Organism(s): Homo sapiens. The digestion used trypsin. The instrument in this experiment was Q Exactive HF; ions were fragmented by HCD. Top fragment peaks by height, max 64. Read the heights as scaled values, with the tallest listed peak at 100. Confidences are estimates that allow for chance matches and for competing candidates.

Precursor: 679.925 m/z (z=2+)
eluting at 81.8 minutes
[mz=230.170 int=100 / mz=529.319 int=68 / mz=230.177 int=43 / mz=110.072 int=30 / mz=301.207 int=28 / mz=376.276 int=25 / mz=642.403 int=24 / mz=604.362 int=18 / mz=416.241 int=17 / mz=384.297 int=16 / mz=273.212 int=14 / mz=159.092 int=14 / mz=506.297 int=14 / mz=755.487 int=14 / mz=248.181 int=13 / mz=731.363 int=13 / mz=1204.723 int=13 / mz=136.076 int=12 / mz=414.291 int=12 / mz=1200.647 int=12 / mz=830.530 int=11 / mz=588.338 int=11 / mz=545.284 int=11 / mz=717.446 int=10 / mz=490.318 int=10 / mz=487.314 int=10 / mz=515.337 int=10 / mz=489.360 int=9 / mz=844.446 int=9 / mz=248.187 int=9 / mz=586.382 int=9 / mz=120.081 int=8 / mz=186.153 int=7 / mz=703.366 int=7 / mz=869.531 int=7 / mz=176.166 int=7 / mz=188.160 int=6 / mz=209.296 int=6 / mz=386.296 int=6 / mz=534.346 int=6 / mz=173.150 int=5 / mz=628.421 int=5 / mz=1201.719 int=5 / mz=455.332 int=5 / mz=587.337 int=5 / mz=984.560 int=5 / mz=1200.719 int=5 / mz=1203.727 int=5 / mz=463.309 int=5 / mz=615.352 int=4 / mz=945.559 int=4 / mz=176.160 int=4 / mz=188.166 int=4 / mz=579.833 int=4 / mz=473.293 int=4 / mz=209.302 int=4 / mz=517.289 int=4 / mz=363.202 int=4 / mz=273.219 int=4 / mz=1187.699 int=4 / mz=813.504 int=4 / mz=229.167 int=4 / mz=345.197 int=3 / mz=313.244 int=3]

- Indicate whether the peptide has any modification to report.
  Yes. To be listed: a TMT 6/10/11-plex tag on the N-terminus and a TMT 6/10/11-plex tag on K8.

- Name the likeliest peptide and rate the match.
  [TMT6plex]-ALDLLNNK[TMT6plex] (99%)

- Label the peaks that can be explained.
  * 230.170 = whole tag
* 273.212 = a1
* 301.207 = b1
* 376.276 = y1
* 386.296 = a2
* 414.291 = b2
* 473.293 = y2-NH3
* 490.318 = y2
* 529.319 = b3
* 587.337 = y3-NH3
* 604.362 = y3
* 642.403 = b4
* 717.446 = y4
* 755.487 = b5
* 813.504 = y5-NH3
* 830.530 = y5
* 869.531 = b6
* 945.559 = y6